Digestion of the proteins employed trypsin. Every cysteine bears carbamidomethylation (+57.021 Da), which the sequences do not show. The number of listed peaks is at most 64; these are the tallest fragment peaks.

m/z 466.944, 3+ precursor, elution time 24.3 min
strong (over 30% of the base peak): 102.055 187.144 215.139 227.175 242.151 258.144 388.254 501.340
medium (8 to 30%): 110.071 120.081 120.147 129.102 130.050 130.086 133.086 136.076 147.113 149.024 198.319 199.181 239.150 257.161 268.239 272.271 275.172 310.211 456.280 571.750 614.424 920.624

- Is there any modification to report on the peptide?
  None to report.

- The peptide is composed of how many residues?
  Peptide length = 12 residues.

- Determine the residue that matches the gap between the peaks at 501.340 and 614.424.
  The spacing of 113.084 matches leucine or isoleucine (L/I), whose residue mass is 113.084.

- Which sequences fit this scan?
  LTLQEAEILIQK, probability 0.99

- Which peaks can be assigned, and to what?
  102.055 [imm(E)] | 129.102 [y1-H2O] | 130.086 [y1-NH3] | 147.113 [y1] | 187.144 [a2] | 199.181 [IL-CO internal] | 215.139 [b2] | 227.175 [IL internal] | 242.151 [LQ internal] | 257.161 [y2-H2O] | 258.144 [y2-NH3] | 275.172 [y2] | 310.211 [b3-H2O] | 388.254 [y3] | 456.280 [b4] | 501.340 [y4] | 614.424 [y5]

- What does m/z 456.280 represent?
  The peak at m/z 456.280 comes from b4, that is, the first 4 residues (LTLQ), charge 1+.

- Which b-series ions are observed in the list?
  b2 and b4.

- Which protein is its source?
  Uncharacterized protein (C2R92_04120, A0A083YG95, Helicobacter pylori), residues 41 to 52 (other genes whose proteins hold it: 4).

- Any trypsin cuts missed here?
  Zero.